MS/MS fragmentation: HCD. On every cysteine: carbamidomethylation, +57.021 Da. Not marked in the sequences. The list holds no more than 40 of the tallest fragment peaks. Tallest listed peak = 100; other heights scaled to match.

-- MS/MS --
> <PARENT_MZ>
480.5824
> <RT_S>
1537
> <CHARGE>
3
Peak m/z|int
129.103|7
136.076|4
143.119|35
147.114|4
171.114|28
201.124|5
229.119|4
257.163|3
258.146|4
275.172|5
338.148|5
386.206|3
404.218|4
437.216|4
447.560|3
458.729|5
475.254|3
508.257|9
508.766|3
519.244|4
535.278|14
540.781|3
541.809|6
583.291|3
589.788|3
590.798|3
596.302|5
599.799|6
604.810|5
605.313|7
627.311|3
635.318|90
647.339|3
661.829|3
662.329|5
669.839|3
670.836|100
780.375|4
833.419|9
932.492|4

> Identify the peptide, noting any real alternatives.
VAAEHVWKDEQK
Certainty: 0.99

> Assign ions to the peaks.
670.836 -> y11++, 635.318 -> y10++, 143.119 -> a2+, 171.114 -> b2+, 535.278 -> y8++, 833.419 -> y6+, 508.257 -> b5+, 129.103 -> y1-H2O+, 599.799 -> y9++, 275.172 -> y2+, 662.329 -> y11-NH3++, 338.148 -> int. AEH, 437.216 -> int. AEHV, 519.244 -> y4+, 258.146 -> y2-NH3+, 147.114 -> y1+, 932.492 -> y7+, 404.218 -> y3+, 447.560 -> y11+++, 661.829 -> y11-H2O++, 590.798 -> y9-H2O++, 647.339 -> y5+, 386.206 -> y3-H2O+, 257.163 -> y2-H2O+, 583.291 -> b10++